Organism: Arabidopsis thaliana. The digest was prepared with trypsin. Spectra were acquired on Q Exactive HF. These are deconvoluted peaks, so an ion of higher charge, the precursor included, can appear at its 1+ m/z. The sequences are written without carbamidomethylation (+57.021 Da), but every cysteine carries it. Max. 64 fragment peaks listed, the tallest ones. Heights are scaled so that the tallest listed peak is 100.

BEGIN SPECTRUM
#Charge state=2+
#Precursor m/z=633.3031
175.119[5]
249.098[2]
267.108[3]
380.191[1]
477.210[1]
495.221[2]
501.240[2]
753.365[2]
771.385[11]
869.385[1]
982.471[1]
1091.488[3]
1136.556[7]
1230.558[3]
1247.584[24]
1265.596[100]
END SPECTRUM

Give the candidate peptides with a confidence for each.
EHLDGGRPGGDR (0.99)

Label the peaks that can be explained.
y1: 175.12
b2-18: 249.10
b2: 267.11
b3: 380.19
b4-18: 477.21
b4: 495.22
y5: 501.24
y8: 771.39
y9-17: 869.39
y10-17: 982.47
b11: 1091.49
y11: 1136.56
parent: 1265.60

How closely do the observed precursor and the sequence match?
The deviation from the calculated m/z of 633.3027 is +0.6 ppm.

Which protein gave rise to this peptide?
Phragmoplastin DRP1C (DRP1C, Q8LF21), residues 349 to 360; it is shared, with other genes numbering 3.